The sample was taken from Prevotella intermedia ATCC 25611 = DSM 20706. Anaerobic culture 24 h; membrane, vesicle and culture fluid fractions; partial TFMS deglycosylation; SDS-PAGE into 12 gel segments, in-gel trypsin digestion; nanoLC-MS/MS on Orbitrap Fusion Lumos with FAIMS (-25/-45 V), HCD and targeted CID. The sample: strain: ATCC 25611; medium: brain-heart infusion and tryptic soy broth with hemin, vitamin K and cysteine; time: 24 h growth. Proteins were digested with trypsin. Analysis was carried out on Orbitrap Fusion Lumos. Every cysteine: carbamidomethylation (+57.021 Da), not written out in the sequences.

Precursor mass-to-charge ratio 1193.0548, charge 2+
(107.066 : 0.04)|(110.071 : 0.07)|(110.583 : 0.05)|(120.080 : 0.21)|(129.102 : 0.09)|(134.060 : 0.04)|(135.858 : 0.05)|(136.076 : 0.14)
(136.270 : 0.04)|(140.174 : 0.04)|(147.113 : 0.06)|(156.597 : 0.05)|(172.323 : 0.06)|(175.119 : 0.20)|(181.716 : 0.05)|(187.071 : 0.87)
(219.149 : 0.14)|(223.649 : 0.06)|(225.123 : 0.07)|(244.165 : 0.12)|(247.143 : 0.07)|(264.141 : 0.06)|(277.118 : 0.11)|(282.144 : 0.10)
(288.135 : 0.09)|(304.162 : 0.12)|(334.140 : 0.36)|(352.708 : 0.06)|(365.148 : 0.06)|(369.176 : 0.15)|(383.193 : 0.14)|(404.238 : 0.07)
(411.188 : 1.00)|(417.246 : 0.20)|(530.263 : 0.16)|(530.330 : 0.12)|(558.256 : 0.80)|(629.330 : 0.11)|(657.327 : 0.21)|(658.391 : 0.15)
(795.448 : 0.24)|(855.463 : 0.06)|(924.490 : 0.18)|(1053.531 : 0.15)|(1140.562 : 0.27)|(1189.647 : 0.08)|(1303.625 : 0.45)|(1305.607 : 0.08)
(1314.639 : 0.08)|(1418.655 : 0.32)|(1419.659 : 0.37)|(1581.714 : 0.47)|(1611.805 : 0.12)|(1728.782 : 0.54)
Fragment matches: 175.119 (y1 +R), 304.162 (y2 +E), 417.246 (y3 +I), 530.330 (y4 +I), 658.391 (y5 +Q), 795.448 (y6 +H), 924.490 (y7 +E), 1053.531 (y8 +E), 1140.562 (y9 +S), 1303.625 (y10 +Y), 1418.655 (y11 +D), 1581.714 (y12 +Y), 1728.782 (y13 +F), 225.123 (b2 +(pyro)-EL), 282.144 (b3 +G), 411.188 (b4 +E), 558.256 (b5 +F), 657.327 (b6 +V), 383.193 (a4), 530.263 (a5), 629.330 (a6), 187.071 (GE internal), 219.149 (FV-CO internal), 247.143 (FV internal), 277.118 (EF internal), 334.140 (GEF internal), 110.071 (immonium H), 120.080 (immonium F), 136.076 (immonium Y), 1419.659 (y11 iso1)
Proposed sequence: (pyro)-ELGEFVFYDYSEEHQIIER
Confidence in the match: 75%
Could also be: none of these (prob. 25%)
Precursor neutral mass: 2384.095 Da